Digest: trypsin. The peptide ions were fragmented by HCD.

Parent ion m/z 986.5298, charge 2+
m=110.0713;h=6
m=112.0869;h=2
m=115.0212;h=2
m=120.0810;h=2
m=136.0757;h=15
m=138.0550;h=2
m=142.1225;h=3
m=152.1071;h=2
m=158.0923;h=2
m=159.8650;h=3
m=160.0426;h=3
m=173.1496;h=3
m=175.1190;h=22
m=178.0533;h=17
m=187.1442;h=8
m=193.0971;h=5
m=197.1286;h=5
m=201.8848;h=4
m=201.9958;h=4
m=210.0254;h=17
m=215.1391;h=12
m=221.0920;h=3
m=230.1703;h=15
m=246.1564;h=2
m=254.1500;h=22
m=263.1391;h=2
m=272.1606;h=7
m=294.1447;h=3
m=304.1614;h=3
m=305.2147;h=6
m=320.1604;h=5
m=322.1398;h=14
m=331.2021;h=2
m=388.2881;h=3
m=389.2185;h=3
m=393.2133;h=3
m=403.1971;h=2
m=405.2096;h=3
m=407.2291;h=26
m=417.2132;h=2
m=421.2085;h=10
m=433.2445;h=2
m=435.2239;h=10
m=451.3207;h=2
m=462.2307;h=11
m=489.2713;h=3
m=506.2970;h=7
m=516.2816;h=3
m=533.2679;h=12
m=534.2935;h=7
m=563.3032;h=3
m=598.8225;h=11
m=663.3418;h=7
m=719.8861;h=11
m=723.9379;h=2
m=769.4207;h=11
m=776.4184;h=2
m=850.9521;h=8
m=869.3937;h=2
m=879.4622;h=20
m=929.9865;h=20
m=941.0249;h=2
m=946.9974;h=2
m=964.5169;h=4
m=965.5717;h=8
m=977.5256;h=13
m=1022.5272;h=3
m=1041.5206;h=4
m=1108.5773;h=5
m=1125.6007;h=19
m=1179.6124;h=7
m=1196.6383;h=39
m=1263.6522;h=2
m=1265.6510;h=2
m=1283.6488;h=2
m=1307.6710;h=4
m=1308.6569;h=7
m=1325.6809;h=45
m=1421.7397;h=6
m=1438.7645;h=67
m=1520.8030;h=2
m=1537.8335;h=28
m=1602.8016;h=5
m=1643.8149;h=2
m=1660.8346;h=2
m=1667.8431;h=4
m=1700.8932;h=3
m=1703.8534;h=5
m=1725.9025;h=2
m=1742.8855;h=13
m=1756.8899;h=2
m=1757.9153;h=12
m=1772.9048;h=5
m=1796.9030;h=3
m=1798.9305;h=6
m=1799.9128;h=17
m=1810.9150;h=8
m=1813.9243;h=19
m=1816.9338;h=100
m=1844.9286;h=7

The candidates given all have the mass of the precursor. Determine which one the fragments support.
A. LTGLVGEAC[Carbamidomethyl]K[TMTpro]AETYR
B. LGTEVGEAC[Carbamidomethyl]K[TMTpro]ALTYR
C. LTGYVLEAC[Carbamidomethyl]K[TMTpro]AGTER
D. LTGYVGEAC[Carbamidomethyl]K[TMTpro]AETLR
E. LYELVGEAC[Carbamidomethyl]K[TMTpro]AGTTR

C = LTGYVLEAC[Carbamidomethyl]K[TMTpro]AGTER. Counting the matched b and y ions gives 8 for A, 5 for B, 26 for C, 14 for D and 2 for E.

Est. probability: 0.99
What each peak is: Imm-R-NH3 (112.0869), Imm-Y (136.0757), y1-NH3 (158.0923), y1 (175.1190), a2 (187.1442), int. GY-CO (193.0971), b2-H2O (197.1286), b2 (215.1391), int. GY (221.0920), b3-H2O (254.1500), int. YV (263.1391), b3 (272.1606), y2 (304.1614), whole tag (305.2147), int. GYV (320.1604), int. TGY (322.1398), y3 (405.2096), a4 (407.2291), b4-H2O (417.2132), int. TGYV (421.2085), int. GYVL (433.2445), b4 (435.2239), y4 (462.2307), a5 (506.2970), b5-H2O (516.2816), y5 (533.2679), b5 (534.2935), y7^2+ (563.3032), y8^2+ (598.8225), y9^2+ (663.3418), y10^2+ (719.8861), y11^2+ (769.4207), b7 (776.4184), y12^2+ (850.9521), y13^2+ (879.4622), y14^2+ (929.9865), y6 (965.5717), p-H2O^2+ (977.5256), y7-NH3 (1108.5773), y7 (1125.6007), y8-NH3 (1179.6124), y8 (1196.6383), y9-H2O (1307.6710), y9-NH3 (1308.6569), y9 (1325.6809), y10-NH3 (1421.7397), y10 (1438.7645), y11-NH3 (1520.8030), y11 (1537.8335), y12 (1700.8932), y13 (1757.9153)